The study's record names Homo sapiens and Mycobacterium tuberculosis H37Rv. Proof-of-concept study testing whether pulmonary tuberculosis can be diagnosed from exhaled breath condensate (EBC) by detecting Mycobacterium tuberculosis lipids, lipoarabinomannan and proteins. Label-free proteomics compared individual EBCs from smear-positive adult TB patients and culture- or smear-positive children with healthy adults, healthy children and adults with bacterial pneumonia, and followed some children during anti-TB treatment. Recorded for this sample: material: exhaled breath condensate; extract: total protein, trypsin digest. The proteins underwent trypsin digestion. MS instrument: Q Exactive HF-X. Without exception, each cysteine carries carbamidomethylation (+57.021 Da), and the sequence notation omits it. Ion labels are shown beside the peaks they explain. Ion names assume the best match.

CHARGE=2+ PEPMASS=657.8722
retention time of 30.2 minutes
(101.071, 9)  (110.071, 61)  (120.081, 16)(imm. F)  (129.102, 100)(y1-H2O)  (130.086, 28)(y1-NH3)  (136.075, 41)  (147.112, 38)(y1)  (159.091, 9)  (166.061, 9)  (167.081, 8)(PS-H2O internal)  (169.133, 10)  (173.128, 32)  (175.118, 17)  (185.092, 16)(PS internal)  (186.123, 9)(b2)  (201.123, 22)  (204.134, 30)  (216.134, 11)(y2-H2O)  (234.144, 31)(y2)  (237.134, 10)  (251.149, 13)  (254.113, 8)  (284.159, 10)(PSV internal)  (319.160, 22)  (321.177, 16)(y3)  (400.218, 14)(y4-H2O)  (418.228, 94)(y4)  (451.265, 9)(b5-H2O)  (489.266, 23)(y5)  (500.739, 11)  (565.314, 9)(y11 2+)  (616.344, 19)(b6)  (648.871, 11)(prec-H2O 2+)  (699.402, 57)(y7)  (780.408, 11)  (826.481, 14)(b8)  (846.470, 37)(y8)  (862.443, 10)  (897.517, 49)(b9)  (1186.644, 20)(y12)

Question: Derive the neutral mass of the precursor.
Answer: The expression (m/z − 1.00728) × 2 evaluates to 1313.730 Da.

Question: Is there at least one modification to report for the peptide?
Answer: No, nothing to report.

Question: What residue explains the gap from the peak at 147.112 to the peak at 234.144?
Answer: The two peaks differ by 87.032; this matches serine (S), residue mass 87.032.

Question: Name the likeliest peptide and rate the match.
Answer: KGPSVFPLAPSSK
Chance of being right: 99%

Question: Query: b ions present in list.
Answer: b2, b6, b8 and b9.

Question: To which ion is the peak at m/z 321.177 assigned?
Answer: At m/z 321.177: y3, corresponding to the last 3 residues (SSK), charge 1+.

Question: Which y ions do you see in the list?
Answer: y1, y2, y3, y4, y5, y7, y8, y11 and y12.

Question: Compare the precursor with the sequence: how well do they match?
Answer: We calculate m/z 657.8744, so the error is -3.4 ppm.